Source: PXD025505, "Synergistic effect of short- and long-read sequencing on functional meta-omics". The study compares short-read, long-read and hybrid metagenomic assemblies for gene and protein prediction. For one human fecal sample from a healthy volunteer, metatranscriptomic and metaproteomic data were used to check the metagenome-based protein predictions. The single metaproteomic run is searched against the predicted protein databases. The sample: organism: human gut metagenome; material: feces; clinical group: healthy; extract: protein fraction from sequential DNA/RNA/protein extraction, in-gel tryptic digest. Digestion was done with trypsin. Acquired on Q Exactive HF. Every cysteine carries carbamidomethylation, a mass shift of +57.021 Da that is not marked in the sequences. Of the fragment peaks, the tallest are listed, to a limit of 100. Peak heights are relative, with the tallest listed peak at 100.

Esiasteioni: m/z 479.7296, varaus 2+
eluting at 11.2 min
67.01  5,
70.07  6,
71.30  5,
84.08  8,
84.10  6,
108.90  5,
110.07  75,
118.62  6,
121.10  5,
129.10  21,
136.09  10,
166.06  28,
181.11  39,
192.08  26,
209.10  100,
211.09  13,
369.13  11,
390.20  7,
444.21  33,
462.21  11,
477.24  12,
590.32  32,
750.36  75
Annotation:
| m/z | ion |
|---|---|
| 390.20 | y3 |
| 477.24 | y4 |
| 590.32 | y5 |
| 750.36 | y6 |
| 444.21 | y7++ |
| 209.10 | b2 |
| 369.13 | b3 |
| 181.11 | a2 |
| 110.07 | imm(H) |
What it could be:
- AHCISNTR | 0.99
Chemical formula: C37H63N15O13S
Share of listed intensity explained: 71%
Neutral mass: 957.445 Da
Cleavage: one end was not made by the enzyme
Stretches of unproven order: N6-R8